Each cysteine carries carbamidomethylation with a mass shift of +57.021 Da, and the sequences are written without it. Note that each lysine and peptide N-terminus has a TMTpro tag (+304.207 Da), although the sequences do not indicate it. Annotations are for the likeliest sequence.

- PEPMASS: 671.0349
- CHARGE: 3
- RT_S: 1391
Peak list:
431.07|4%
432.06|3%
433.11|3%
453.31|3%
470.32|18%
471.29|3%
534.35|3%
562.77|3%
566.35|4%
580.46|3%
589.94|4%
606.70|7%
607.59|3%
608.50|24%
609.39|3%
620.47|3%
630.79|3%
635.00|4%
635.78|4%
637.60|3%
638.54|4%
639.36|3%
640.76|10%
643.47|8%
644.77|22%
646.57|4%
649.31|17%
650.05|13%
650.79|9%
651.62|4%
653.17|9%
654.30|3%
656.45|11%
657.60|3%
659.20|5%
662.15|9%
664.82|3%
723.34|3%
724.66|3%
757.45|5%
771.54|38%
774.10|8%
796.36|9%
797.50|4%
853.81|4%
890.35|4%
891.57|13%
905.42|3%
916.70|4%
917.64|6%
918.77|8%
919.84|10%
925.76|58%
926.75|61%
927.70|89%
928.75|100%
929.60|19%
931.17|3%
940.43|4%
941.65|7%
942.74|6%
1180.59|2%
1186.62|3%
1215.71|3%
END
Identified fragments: y4 at 470.32, y4 iso1 at 471.29, b2 at 566.35, y8++ at 608.50, b3-H2O at 649.31, b8++ at 771.54, y11++ at 774.10, b4 at 796.36, b4 iso1 at 797.50, b11++ at 918.77, y8 at 1215.71
Matches:
#1 CTTEGQQKPPTR - high, 99%
Modified residues: only the fixed ones
Molecular formula: C72[13C]14H145N21[15N]4O27S
Monoisotopic mass: 2010.0814 Da
Matched intensity: 19%
Order taken from the database: T3-E4, G5-K8, P9-T11

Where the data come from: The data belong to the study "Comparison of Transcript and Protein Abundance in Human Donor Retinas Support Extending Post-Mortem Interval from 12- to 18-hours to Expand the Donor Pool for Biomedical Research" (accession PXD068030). The sample was obtained from Homo sapiens. The sample: material: retina (macular punch inferior to fovea); mixed in multiplex: post-mortem interval 12 h and 18 h, 7 donors; fraction: high pH fraction 22% acetonitrile. Proteolysis: trypsin. Acquired on Orbitrap Eclipse with CID. Fragments were measured at unit resolution, so match them within 0.5 m/z.